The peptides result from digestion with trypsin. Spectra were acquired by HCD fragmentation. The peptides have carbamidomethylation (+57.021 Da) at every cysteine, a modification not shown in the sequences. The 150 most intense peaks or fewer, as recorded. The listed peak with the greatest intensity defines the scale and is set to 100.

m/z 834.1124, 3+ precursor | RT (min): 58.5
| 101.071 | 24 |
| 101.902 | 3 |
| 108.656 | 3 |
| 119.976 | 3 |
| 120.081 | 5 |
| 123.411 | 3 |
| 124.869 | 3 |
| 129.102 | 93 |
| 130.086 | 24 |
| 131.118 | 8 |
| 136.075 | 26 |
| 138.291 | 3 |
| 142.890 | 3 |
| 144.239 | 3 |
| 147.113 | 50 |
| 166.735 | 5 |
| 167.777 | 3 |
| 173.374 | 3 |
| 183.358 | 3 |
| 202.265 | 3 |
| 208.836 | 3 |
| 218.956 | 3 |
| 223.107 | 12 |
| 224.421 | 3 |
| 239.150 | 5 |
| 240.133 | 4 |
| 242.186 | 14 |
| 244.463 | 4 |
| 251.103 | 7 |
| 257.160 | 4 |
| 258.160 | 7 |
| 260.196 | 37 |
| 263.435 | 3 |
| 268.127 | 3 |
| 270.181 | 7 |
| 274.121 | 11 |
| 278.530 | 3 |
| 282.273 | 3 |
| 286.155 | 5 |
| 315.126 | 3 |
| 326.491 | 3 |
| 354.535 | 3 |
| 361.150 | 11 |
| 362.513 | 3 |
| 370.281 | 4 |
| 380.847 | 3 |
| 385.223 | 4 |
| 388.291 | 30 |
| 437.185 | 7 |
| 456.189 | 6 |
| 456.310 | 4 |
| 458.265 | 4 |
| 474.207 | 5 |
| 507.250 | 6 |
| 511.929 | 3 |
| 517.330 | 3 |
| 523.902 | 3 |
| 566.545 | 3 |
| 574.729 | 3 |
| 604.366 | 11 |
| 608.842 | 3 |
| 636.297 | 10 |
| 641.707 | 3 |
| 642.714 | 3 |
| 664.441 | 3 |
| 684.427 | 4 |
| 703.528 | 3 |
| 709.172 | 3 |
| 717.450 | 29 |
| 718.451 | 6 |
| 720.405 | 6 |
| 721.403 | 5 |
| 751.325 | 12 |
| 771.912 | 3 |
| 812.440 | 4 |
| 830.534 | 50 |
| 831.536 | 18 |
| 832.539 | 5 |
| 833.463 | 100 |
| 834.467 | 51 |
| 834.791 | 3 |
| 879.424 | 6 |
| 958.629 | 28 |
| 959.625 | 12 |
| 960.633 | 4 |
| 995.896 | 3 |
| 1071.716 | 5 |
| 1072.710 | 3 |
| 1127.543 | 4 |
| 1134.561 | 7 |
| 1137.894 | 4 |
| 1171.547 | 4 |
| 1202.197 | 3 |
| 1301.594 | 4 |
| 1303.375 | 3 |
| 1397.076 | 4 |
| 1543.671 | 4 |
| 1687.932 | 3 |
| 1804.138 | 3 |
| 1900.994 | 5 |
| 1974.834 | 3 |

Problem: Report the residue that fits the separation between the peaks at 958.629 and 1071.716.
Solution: The step is 113.087; leucine or isoleucine (L/I) has residue mass 113.084 and matches it.

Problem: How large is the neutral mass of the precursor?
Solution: 2499.315 Da, from (m/z − 1.00728) × 3.

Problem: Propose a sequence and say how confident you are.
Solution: YSQKEDKYEEEIKILTDKLK
ID confidence: 99%

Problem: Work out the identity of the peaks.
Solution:
y1-H2O	129.102
y7	830.534
y1	147.113
y2	260.196
y3	388.291
y6	717.450
y8	958.629
Y immonium	136.075
Q immonium	101.071
y1-NH3	130.086
y7 13C	831.536
y2-H2O	242.186
y8 13C	959.625
a2	223.107
b6	751.325
y5	604.366
b3-H2O	361.150
b5	636.297
b2	251.103
y6 13C	718.451
b7	879.424
y7 13C2	832.539
y9	1071.716
y8 13C2	960.633
internal QK	257.160
y3-H2O	370.281

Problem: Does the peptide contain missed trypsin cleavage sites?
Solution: 4, namely after K4, K7, K13 and K18.

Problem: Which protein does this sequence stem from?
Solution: Tropomyosin alpha-3 chain (TPM3, P06753), residues 215 to 234.

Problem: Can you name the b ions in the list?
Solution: b2, b5, b6 and b7.

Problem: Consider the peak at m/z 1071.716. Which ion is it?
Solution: The ion y9 gives the peak at m/z 1071.716; it corresponds to the last 9 residues (IKILTDKLK), charge 1+.